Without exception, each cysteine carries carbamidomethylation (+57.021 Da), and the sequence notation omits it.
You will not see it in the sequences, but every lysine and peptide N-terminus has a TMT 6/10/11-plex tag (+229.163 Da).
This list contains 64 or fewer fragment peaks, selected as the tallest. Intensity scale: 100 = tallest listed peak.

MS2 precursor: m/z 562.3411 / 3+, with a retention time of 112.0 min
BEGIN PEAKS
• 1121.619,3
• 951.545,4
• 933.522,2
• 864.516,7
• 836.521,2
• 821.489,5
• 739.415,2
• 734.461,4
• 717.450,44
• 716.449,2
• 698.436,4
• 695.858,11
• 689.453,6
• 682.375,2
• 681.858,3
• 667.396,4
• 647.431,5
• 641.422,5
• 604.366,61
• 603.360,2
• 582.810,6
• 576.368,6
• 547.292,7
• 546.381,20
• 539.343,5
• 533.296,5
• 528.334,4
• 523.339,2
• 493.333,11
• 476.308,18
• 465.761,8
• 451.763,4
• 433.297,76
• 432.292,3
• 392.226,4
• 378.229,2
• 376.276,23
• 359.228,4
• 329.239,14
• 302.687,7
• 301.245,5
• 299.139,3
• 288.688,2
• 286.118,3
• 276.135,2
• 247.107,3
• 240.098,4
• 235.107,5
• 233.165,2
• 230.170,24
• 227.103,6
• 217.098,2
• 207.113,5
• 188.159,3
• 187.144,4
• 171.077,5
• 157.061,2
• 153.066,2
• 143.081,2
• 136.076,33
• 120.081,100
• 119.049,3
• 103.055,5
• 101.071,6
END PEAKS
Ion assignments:
  376.276 y1
  433.297 y2
  546.381 y3
  647.431 y4
  734.461 y5
  821.489 y6
  329.239 b1
  476.308 b2
  604.366 b3
  717.450 b4
  864.516 b5
  951.545 b6
  716.449 y5-H2O
  1121.619 b8-H2O
  301.245 a1
  576.368 a3
  689.453 a4
  836.521 a5
  207.113 int FS-CO
  217.098 int FS-H2O
  235.107 int FS
  276.135 int FQ
  101.071 Q immonium
  120.081 F immonium
  230.170 whole tag
Peptide: VFQLFSSTLGK - 99%
PTMs: only the fixed ones | Molecular formula: C74[13C]8H131N15[15N]2O20 | Monoisotopic mass: 1683.9965 Da | Precursor error: +2.9 ppm

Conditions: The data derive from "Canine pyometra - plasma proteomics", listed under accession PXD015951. Origin (species): Canis lupus familiaris. Sample conditions: material: blood plasma. For digestion, trypsin was used. Instrument: Q Exactive Plus.